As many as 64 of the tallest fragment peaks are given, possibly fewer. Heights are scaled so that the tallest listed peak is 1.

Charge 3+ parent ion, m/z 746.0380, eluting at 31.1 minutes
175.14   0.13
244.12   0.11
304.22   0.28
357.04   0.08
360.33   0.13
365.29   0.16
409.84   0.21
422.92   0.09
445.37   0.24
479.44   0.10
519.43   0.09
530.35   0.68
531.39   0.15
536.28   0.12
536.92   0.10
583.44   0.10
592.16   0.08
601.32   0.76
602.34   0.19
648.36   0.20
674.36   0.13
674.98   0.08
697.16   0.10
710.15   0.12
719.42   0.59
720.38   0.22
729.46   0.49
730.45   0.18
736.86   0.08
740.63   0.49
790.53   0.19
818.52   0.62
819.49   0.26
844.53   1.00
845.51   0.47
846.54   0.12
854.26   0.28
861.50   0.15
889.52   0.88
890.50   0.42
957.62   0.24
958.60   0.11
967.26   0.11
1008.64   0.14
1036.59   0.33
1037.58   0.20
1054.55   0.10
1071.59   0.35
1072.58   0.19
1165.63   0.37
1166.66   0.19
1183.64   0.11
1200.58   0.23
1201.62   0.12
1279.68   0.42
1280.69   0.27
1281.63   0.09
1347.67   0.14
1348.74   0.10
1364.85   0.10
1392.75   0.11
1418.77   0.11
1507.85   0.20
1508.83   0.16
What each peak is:
- 175.14: y1+ +R
- 530.35: y4+ +PEE
- 601.32: y5+ +A
- 729.46: y6+ +K
- 365.29: y6++
- 844.53: y7+ +D
- 422.92: y7++
- 957.62: y8+ +I
- 479.44: y8++
- 1071.59: y9+ +N
- 536.28: y9++
- 1200.58: y10+ +E
- 1347.67: y11+ +F
- 674.36: y11++
- 1418.77: y12+ +A
- 710.15: y12++
- 519.43: b5+
- 648.36: b6+ +E
- 719.42: b7+ +A
- 360.33: b7++
- 409.84: b8++ +V
- 889.52: b9+ +A
- 1036.59: b10+ +F
- 1165.63: b11+ +E
- 1279.68: b12+ +N
- 1392.75: b13+ +I
- 697.16: b13++
- 1507.85: b14+ +D
- 854.26: b16++ +KA
- 1054.55: y9-NH3+
- 1183.64: y10-NH3+
- 790.53: a8+
- 861.50: a9+
- 304.22: y2+ or b2+
- 445.37: b9++ or b4-NH3+
- 583.44: b11++ or y5-H2O+
- 818.52: b8+ or b15++
- 967.26: y18++ or b18++
- 531.39: y4+ isotope
- 602.34: y5+ isotope
- 720.38: b7+ isotope
- 730.45: y6+ isotope
- 845.51: y7+ isotope
- 890.50: b9+ isotope
- 958.60: y8+ isotope
- 1037.58: b10+ isotope
- 1072.58: y9+ isotope
- 1166.66: b11+ isotope
- 1201.62: y10+ isotope
- 1280.69: b12+ isotope
- 1348.74: y11+ isotope
- 1508.83: b14+ isotope
Interpretation: RFGTGEAVAFENIDKAPEER, 99%
Mods: none
Precursor mass error: +0.1 ppm
Matched intensity: 89%
Bond coverage: 13 of 19

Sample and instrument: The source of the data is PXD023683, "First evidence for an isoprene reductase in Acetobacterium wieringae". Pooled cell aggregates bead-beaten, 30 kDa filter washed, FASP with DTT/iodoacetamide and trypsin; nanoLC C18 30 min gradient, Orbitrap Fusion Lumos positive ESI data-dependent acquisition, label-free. Sample details: organism: enrichment culture (Acetobacterium wieringae and Comamonas sp.); material: cells; medium: H2/bicarbonate minimal medium; treatment: no isoprene; time: 10 days. The protein sample was treated with trypsin for digestion. Spectra were recorded on Orbitrap Fusion Lumos using HCD fragmentation. MS2 resolution: low (0.5 m/z tolerance).